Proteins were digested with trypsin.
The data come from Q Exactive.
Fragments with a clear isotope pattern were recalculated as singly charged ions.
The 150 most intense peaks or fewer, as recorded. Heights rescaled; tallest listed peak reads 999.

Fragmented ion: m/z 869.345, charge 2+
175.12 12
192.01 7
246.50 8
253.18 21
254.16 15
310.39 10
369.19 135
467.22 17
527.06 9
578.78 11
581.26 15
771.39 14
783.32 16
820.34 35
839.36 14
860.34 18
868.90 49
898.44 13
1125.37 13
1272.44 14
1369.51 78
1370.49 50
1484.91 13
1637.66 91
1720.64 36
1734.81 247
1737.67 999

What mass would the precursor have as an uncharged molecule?
Taking the proton mass 1.00728 off the m/z and then multiplying by 2 gives 1736.675 Da.

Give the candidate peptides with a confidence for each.
RPDPDSDEDEDYER
Chance of being right: 0.99

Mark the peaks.
175.12 is y_1 | 254.16 is b_2 | 369.19 is b_3 | 467.22 is y_3 | 581.26 is b_5 | 783.32 is b_7 | 860.34 is prec-18(2+) | 1272.44 is y_10 | 1369.51 is y_11 | 1737.67 is prec

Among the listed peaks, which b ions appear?
b2, b3, b5 and b7.

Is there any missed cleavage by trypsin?
None were missed.